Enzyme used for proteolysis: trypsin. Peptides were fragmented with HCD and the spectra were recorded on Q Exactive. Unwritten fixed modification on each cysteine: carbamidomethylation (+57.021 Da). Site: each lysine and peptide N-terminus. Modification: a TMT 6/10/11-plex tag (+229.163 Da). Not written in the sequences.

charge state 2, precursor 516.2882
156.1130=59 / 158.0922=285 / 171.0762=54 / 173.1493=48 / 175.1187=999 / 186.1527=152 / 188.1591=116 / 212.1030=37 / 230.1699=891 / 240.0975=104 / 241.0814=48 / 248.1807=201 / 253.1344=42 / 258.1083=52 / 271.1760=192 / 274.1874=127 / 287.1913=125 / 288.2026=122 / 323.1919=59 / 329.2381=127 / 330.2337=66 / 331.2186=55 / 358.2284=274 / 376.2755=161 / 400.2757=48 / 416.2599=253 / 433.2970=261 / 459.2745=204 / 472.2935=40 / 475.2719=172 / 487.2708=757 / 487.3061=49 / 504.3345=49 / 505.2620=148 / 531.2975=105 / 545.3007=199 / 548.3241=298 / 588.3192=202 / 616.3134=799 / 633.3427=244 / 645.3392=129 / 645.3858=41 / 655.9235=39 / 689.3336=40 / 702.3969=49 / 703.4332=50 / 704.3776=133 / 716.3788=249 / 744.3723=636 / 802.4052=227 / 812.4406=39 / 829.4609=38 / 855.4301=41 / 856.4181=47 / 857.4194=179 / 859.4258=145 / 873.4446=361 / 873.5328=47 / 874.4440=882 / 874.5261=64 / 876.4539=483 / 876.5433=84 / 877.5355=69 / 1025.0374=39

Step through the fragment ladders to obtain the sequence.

The precursor appears at m/z 516.2882 with charge 2+; its neutral mass is 1030.562 Da.

Stepping through the y ions from the C-terminus, beginning from water plus a proton (19.018):
y1 175.1187: +156.1009 = R
y2 288.2026: +113.0839 = L/I
y3 416.2599: +128.0573 = Q
y4 545.3007: +129.0408 = E
How far from the last y ion to MH+? 486.27 = tentatively A + W, or E + Q, after taking off the terminal +229.16, order unknown

Stepping through the b ions from the N-terminus, beginning from a proton (1.007):
b1 287.1913: +286.1840 = G with the terminal +229.16
b2 358.2284: +71.0371 = A
b3 487.2708: +129.0424 = E
b4 616.3134: +129.0426 = E
b5 744.3723: +128.0589 = Q
Spacing between the final b ion and MH+ minus water: 269.19 = tentatively L/I + R, order unknown

The matched peptide reads GAEEQLR and has a calculated mass of 1030.561 Da. The masses do not tell L from I, so that choice is not read from the ladders.

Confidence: near certain
Identified fragments:
158.0922 → y1-NH3
175.1187 → y1
230.1699 → tag ion
271.1760 → y2-NH3
287.1913 → b1
288.2026 → y2
330.2337 → a2
358.2284 → b2
416.2599 → y3
459.2745 → a3
487.2708 → b3
545.3007 → y4
588.3192 → a4
616.3134 → b4
716.3788 → a5
744.3723 → b5